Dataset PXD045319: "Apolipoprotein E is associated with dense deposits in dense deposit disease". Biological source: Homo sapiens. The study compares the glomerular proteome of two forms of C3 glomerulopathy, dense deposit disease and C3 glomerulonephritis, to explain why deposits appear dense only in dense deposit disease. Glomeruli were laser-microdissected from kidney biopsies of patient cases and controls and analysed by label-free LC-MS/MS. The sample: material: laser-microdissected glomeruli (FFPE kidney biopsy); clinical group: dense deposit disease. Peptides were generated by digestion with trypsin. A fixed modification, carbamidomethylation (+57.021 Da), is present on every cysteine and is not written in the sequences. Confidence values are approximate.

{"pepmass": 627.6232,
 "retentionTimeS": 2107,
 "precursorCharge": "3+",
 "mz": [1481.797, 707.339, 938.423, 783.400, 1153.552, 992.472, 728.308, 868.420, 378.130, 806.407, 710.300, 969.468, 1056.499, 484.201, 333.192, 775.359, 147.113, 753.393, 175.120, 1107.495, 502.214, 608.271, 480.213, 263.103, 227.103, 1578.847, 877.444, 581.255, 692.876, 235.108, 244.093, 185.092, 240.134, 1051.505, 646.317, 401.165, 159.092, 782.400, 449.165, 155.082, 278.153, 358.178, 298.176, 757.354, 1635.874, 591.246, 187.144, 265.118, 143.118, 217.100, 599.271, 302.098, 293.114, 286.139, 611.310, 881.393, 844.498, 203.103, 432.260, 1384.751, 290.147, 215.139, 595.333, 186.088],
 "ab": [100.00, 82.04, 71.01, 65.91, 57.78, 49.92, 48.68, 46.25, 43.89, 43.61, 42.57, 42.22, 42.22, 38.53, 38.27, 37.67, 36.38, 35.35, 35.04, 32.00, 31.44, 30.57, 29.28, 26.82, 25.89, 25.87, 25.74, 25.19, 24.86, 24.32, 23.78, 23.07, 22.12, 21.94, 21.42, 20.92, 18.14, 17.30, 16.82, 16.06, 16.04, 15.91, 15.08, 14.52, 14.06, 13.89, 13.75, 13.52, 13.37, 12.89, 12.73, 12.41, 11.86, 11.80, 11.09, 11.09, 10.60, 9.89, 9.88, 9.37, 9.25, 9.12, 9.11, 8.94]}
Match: EKEDPEPSTDGTYVWK (prob. 99%)
Calculated monoisotopic mass: 1879.8476 Da
Cleavages seen: 10 of 15
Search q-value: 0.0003
Species: Homo sapiens
Measured neutral mass: 1879.848 Da
Marked peaks: y1 at 147.11, imm. W at 159.09, b3-H2O²⁺ at 185.09, b2-H2O at 240.13, int(PST) at 286.14, y2 at 333.19, int(PSTD) at 401.17, y3 at 432.26, b4-H2O at 484.20, b4 at 502.21, b5-H2O at 581.26, b5 at 599.27, b6-H2O at 710.30, b6 at 728.31, y6 at 753.39, y7 at 868.42, y8 at 969.47, y9 at 1056.50, y10 at 1153.55
Looks chimeric with: FDDAVVQSDMK, 2+, precursor 627.79. Ions: b2 at 263.10, y2 at 278.15, b3 at 378.13, b4 at 449.17, y4 at 480.21, y5 at 608.27, y6 at 707.34, b7 at 775.36, y7 at 806.41, y8 at 877.44, y9 at 992.47, y10 at 1107.50